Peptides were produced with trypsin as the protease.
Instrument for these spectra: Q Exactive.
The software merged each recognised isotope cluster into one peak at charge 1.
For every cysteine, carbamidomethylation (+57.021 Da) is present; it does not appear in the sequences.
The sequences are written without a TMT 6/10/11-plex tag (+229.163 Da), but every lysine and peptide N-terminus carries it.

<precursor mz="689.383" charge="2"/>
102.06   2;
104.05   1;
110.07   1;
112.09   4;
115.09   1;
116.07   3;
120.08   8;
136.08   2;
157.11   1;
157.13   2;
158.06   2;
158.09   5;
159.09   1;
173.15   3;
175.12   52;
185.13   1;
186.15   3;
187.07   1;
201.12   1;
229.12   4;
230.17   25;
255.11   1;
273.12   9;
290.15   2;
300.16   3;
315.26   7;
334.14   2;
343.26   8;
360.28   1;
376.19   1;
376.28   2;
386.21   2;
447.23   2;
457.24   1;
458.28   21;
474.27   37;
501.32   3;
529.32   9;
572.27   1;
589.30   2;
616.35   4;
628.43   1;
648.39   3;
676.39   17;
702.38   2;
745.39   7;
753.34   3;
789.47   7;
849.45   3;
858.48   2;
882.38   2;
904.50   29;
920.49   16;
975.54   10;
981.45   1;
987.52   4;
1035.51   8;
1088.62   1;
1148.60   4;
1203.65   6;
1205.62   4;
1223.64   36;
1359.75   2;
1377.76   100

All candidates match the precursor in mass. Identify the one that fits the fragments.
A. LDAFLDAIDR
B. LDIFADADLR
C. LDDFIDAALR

It's A: LDAFLDAIDR. Matched b and y ion counts: 17 for A, 11 for B and 6 for C.

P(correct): 99%
Identified fragments:
175.12,y1
290.15,y2
474.27,y4
589.30,y5
702.38,y6
849.45,y7
920.49,y8
1035.51,y9
343.26,b1
458.28,b2
529.32,b3
676.39,b4
789.47,b5
904.50,b6
975.54,b7
1088.62,b8
1203.65,b9
157.11,y1-H2O
158.09,y1-NH3
273.12,y2-NH3
386.21,y3-NH3
457.24,y4-NH3
572.27,y5-NH3
315.26,a1
501.32,a3
648.39,a4
1377.76,p
157.13,int(AI-CO)
185.13,int(AI)
187.07,int(DA)
201.12,int(LD-CO)
229.12,int(LD)
300.16,int(LDA)
334.14,int(DAF)
376.19,int(FLD)
447.23,int(DAFL)
112.09,imm(R-NH3)
120.08,imm(F)
230.17,tag ion